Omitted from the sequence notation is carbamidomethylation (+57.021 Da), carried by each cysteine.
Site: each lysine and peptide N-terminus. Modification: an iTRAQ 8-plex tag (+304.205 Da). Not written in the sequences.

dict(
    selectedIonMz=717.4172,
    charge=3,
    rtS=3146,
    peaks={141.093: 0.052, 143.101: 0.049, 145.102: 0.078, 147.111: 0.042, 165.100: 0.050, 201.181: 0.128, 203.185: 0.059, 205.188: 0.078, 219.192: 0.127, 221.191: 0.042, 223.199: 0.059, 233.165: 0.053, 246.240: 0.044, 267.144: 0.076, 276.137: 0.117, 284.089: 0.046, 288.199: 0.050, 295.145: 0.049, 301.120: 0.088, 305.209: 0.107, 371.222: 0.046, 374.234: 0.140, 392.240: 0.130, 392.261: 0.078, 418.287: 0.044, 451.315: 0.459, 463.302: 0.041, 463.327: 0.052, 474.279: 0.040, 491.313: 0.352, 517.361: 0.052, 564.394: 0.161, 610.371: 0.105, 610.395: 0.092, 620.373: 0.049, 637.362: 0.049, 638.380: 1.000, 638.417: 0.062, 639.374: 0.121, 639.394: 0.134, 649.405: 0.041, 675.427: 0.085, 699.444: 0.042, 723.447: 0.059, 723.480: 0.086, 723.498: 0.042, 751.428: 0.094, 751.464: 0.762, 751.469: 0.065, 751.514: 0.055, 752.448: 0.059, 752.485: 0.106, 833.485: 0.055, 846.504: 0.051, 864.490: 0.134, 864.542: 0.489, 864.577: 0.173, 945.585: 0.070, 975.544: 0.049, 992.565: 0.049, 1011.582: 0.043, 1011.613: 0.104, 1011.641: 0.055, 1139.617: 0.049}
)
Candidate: SVFIIFFQGDQLK, 99%
PTMs: only the fixed ones
Calculated mass: 2149.2397 Da
Precursor error: -4.6 ppm
Explained intensity: 57%
Bonds covered: 10 of 12
Source protein: V-type proton ATPase subunit a (ATP6V0A1, A0ABI7X4V1)
Species: Felis catus
Neutral mass: 2149.230 Da
Peak annotations: 638.380 = b3 | 751.464 = b4 | 864.542 = b5 | 451.315 = y1 | 491.313 = b2 | 564.394 = y2 | 864.490 = y5 | 392.240 = b1 | 305.209 = cleaved tag | 1011.613 = b6 | 610.395 = a3 | 675.427 = y3-17 | 463.327 = a2 | 846.504 = y5-18 | 295.145 = internal FF | 620.373 = b3-18 | 975.544 = y6-17 | 992.565 = y6 | 1139.617 = y7

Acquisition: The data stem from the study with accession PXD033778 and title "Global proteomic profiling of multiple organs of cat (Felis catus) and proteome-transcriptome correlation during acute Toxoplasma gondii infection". The sample is from Felis catus. Conditions of this sample: time: 7 days post-infection. The peptides result from digestion with trypsin. Source instrument: TripleTOF 5600.